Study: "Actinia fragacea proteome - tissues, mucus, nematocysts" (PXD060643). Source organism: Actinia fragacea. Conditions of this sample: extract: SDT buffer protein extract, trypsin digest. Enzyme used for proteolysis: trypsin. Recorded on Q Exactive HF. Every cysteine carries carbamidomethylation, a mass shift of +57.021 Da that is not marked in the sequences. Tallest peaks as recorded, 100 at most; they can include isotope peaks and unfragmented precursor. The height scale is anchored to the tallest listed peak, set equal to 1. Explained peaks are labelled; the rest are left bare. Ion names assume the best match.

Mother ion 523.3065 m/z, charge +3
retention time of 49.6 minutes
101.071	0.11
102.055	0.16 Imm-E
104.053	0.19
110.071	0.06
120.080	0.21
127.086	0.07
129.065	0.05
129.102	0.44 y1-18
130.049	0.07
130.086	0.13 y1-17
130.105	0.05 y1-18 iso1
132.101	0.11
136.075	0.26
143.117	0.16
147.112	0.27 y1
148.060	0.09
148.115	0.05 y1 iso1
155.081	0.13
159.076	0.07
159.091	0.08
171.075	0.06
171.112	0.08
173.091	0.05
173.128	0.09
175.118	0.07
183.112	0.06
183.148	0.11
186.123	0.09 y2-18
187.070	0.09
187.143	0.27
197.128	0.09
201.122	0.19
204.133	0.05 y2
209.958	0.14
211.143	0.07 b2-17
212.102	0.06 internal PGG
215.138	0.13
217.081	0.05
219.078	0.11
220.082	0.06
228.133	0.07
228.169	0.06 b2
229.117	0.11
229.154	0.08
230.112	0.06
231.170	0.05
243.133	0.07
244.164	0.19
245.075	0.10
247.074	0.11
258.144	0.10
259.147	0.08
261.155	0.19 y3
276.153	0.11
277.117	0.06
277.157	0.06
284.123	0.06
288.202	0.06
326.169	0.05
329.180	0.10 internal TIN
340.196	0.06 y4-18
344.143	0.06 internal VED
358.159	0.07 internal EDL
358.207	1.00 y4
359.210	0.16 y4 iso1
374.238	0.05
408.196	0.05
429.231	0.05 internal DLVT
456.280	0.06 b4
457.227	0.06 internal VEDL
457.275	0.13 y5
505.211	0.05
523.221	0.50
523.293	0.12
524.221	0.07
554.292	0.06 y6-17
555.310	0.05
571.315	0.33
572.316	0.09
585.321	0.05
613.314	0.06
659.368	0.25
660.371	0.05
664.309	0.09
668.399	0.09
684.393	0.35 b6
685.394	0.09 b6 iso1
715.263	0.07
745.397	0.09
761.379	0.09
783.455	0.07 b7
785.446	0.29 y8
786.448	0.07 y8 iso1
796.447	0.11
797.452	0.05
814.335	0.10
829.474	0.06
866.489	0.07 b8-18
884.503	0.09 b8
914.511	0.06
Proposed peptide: VKVEDLVTINVPGGK, 0.99
Modified residues: none; Chemical formula: C70H122N18O22; Mass error: -0.3 ppm; Cleavages seen: 10 of 14; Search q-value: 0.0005; Observed mass: 1566.898 Da; Residues whose order the peaks leave open: V1-K2, V3-E4, D5-L6, I9-N10